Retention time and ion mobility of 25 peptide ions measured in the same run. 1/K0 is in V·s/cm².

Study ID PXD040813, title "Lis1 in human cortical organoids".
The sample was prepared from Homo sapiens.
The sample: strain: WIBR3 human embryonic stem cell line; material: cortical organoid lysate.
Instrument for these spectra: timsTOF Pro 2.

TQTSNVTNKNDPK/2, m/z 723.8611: 3.6 min, 1/K0 0.989
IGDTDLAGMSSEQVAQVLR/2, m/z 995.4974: 64.1 min, 1/K0 1.106
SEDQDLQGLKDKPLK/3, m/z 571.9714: 23.8 min, 1/K0 0.813
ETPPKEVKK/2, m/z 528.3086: 1.9 min, 1/K0 0.802
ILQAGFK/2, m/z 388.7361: 22.4 min, 1/K0 0.695
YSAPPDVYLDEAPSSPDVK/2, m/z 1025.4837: 52.4 min, 1/K0 1.125
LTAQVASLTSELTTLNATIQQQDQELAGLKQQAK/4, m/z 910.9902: 88.0 min, 1/K0 1.058
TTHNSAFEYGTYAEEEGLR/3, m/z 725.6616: 44.1 min, 1/K0 0.887
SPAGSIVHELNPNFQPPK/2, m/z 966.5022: 51.2 min, 1/K0 1.154
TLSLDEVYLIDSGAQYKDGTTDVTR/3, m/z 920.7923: 64.8 min, 1/K0 1.014
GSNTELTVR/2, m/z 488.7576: 12.9 min, 1/K0 0.794
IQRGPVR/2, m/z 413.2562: 3.7 min, 1/K0 0.719
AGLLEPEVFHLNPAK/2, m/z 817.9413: 58.2 min, 1/K0 1.062
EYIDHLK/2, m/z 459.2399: 15.9 min, 1/K0 0.779
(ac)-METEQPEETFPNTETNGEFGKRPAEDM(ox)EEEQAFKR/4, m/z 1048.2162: 50.0 min, 1/K0 1.007
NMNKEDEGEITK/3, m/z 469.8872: 8.1 min, 1/K0 0.761
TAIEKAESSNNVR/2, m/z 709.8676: 9.0 min, 1/K0 0.973
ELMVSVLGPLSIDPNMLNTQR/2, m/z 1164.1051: 91.3 min, 1/K0 1.195
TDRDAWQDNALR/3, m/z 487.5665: 24.1 min, 1/K0 0.752
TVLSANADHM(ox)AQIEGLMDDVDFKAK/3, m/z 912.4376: 59.8 min, 1/K0 1.110
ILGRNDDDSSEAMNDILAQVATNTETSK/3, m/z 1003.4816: 68.3 min, 1/K0 0.995
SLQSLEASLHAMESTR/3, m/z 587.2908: 56.9 min, 1/K0 0.828
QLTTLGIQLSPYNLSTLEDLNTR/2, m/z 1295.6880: 86.1 min, 1/K0 1.285
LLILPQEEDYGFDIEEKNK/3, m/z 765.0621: 64.6 min, 1/K0 0.954
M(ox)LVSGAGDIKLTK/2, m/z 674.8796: 32.5 min, 1/K0 0.975